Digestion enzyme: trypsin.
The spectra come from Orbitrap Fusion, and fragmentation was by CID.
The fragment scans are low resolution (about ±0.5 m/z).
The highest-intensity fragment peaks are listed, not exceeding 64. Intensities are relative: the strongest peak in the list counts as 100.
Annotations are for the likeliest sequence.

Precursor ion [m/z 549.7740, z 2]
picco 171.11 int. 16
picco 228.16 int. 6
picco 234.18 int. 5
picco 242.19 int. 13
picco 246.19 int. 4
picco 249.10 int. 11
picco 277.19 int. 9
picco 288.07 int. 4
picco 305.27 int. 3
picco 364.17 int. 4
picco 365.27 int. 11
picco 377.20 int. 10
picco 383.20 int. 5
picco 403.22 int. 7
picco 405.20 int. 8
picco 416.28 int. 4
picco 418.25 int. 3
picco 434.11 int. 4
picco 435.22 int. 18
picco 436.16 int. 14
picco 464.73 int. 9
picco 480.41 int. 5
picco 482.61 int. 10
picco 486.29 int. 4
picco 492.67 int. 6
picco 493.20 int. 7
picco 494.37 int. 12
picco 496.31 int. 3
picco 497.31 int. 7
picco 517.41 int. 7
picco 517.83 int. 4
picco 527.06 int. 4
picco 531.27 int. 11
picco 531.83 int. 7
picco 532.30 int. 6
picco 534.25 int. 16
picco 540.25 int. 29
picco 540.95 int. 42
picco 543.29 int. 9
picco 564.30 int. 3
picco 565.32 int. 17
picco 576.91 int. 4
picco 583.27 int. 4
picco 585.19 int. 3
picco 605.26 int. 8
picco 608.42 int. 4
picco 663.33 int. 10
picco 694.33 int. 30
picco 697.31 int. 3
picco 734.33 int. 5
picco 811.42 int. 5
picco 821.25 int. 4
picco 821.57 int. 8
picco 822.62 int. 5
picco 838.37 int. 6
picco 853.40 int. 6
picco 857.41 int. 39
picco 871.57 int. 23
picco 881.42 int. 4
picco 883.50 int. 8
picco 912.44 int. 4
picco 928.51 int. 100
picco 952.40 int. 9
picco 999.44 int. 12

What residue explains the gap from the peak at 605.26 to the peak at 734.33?
The step is 129.07; glutamate (E) has residue mass 129.04 and matches it.

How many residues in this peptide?
Peptide length = 10 residues.

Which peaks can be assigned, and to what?
365.27: y3
494.37: y4
565.32: y5
694.33: y6
857.41: y7
928.51: y8
464.73: y8(2+)
999.44: y9
171.11: b2
242.19: b3
405.20: b4
534.25: b5
605.26: b6
734.33: b7
881.42: b8
952.40: b9
377.20: a4
853.40: a8
540.95: precursor-H2O(2+)

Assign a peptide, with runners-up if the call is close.
- VAAYEAEFAK | 99%